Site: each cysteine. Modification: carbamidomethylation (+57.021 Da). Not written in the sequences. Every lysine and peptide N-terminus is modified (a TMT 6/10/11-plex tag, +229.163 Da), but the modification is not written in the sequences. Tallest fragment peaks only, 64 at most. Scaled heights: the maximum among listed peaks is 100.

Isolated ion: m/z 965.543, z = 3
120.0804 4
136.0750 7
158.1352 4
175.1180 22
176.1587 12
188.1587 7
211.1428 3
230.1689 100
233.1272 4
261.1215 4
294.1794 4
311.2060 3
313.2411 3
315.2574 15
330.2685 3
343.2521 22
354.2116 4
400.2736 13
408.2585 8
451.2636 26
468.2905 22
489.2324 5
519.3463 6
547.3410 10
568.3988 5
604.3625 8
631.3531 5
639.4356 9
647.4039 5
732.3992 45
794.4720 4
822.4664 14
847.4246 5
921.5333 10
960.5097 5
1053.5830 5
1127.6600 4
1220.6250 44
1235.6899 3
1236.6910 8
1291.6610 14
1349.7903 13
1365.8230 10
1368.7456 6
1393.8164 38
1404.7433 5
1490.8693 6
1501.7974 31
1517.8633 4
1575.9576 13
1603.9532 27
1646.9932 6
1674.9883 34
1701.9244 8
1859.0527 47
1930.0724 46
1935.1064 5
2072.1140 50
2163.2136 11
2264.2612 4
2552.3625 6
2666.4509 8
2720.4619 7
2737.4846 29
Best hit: LGFGAFVDKPLAPYIDTYPPVR
Estimated confidence: confident
Mods: only the fixed ones
Calculated mass: 2893.6148 Da
Explained intensity: 74%
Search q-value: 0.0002
Species: Nematostella vectensis
Neutral mass: 2893.607 Da
Assigned peaks:
120.0804 4 immonium F
136.0750 7 immonium Y
158.1352 4 unassigned
175.1180 22 y1
176.1587 12 unassigned
188.1587 7 unassigned
211.1428 3 int(PL)
230.1689 100 cleaved tag
233.1272 4 int(PY-CO)
261.1215 4 int(PY)
294.1794 4 int(PPV)
311.2060 3 unassigned
313.2411 3 unassigned
315.2574 15 a1
330.2685 3 unassigned
343.2521 22 b1
354.2116 4 y3-NH3
400.2736 13 b2
408.2585 8 unassigned
451.2636 26 y4-NH3
468.2905 22 y4
489.2324 5 int(PYID)
519.3463 6 a3
547.3410 10 b3
568.3988 5 int(KPL)
604.3625 8 b4
631.3531 5 y5
639.4356 9 int(KPLA)
647.4039 5 unassigned
732.3992 45 y6
794.4720 4 a6
822.4664 14 b6
847.4246 5 y7
921.5333 10 b7
960.5097 5 y8
1053.5830 5 unassigned
1127.6600 4 unassigned
1220.6250 44 y10
1235.6899 3 unassigned
1236.6910 8 unassigned
1291.6610 14 y11
1349.7903 13 unassigned
1365.8230 10 a9
1368.7456 6 unassigned
1393.8164 38 b9
1404.7433 5 y12
1490.8693 6 b10
1501.7974 31 y13
1517.8633 4 unassigned
1575.9576 13 a11
1603.9532 27 b11
1646.9932 6 a12
1674.9883 34 b12
1701.9244 8 unassigned
1859.0527 47 y14
1930.0724 46 unassigned
1935.1064 5 b14
2072.1140 50 unassigned
2163.2136 11 b16
2264.2612 4 b17
2552.3625 6 y21
2666.4509 8 unassigned
2720.4619 7 unassigned
2737.4846 29 unassigned

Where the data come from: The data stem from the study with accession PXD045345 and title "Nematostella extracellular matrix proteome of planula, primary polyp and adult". The sample is from Nematostella vectensis. Digestion: trypsin. Acquisition was done on Q Exactive.